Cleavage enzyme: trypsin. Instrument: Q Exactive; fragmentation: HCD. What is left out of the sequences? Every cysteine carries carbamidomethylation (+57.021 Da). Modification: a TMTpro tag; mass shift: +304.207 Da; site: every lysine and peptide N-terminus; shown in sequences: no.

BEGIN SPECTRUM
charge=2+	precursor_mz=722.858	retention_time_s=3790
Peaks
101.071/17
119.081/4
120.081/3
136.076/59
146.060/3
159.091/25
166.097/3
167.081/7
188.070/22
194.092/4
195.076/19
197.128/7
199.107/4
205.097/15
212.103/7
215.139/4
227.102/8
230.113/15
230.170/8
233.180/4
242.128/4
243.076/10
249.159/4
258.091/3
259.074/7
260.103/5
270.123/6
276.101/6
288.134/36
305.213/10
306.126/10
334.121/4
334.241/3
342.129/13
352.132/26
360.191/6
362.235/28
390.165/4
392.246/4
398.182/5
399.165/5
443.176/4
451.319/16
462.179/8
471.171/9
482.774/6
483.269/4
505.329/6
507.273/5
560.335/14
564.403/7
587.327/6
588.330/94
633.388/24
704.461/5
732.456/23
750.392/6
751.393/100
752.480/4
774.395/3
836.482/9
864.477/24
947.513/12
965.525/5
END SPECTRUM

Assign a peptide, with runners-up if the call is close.
  GPEYLTQM[Oxidation]W (0.99)

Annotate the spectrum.
- y1, 205.097
- y2, 352.132
- b1, 362.235
- b3, 588.330
- b4, 751.393
- b5, 864.477
- b6, 965.525
- y2-CH4SO, 288.134
- y2-H2O, 334.121
- y3-H2O, 462.179
- b6-H2O, 947.513
- a1, 334.241
- a3, 560.335
- a5, 836.482
- int LT-H2O, 197.128
- int PE-CO, 199.107
- int TQ-H2O, 212.103
- int LT, 215.139
- int PE, 227.102
- int TQ, 230.113
- int QM[Oxidation], 276.101
- int PEY, 390.165
- immonium Q, 101.071
- immonium Y, 136.076
- immonium W, 159.091
- intact tag, 305.213

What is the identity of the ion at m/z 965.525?
m/z 965.525 is assigned as b6, that is, the first 6 residues (GPEYLT), charge 1+.